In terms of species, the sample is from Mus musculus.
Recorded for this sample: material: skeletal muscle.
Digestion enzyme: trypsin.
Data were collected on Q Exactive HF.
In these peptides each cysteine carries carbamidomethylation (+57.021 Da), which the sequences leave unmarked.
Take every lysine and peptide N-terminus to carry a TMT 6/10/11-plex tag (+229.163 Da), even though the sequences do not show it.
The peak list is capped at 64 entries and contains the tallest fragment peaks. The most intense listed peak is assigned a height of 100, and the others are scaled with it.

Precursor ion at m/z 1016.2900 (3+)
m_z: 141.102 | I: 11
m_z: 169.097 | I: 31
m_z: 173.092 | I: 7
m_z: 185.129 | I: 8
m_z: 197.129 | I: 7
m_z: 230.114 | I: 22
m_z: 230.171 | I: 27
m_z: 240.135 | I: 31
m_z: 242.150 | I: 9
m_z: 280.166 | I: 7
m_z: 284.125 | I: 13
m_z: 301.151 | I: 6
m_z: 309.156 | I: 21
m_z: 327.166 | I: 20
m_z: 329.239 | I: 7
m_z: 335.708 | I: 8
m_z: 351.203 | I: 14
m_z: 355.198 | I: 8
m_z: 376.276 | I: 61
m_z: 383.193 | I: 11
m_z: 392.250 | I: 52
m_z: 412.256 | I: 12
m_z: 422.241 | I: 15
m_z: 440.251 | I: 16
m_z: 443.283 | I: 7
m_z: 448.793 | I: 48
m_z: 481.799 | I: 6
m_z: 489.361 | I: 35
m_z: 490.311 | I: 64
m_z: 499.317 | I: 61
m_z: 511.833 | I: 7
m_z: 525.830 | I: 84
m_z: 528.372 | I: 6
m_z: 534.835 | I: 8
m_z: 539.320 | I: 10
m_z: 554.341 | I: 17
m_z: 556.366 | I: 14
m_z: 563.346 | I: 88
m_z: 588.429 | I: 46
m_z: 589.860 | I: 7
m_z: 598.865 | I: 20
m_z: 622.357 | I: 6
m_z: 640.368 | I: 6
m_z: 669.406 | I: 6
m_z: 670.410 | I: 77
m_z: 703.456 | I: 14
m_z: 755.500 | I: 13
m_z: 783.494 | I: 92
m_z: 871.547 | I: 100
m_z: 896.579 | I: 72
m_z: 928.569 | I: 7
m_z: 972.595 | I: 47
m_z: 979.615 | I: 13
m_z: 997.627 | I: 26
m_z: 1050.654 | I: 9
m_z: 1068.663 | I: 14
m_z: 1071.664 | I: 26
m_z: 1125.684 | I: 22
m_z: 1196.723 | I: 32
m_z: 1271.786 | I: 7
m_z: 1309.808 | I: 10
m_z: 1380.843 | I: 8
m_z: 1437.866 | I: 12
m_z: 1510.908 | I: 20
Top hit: VGGINLLTAGALAGVPAASLVTPADVIK (90%)
Formula: C133[13C]8H242N32[15N]2O39; Share of listed intensity explained: 64%; Bonds covered: 22 of 27; From protein: Electrogenic aspartate/glutamate antiporter SLC25A12, mitochondrial (Slc25a12, Q8BH59); Taxon: Mus musculus; Measured neutral mass: 3045.848 Da; Order not fixed by the main ion series: P16-A18, S19-L20, P23-A24
Assignments: y6 at 871.547, b6 at 783.494, b5 at 670.410, b7 at 896.579, y1 at 376.276, y7 at 972.595, y3 at 588.429, y2 at 489.361, b11 at 1196.723, PAA internal at 240.135, PA internal at 169.097, cleaved tag at 230.171, y8 at 1071.664, b8 at 997.627, b10 at 1125.684, TAG internal at 230.114, y13 at 1510.908, PAAS internal at 327.166, PAASL internal at 440.251, b4 at 556.366, y4 at 703.456, b9 at 1068.663, PAD internal at 284.125, b8-H2O at 979.615, a6 at 755.500, b14 at 1437.866, PA-CO internal at 141.102, PADV internal at 383.193, b12 at 1309.808, PAASLV internal at 539.320, b9-H2O at 1050.654, GAL internal at 242.150, AL internal at 185.129, b13 at 1380.843, VP internal at 197.129, b3 at 443.283, y10 at 1271.786, b1 at 329.239, TA internal at 173.092, a4 at 528.372, TAGA internal at 301.151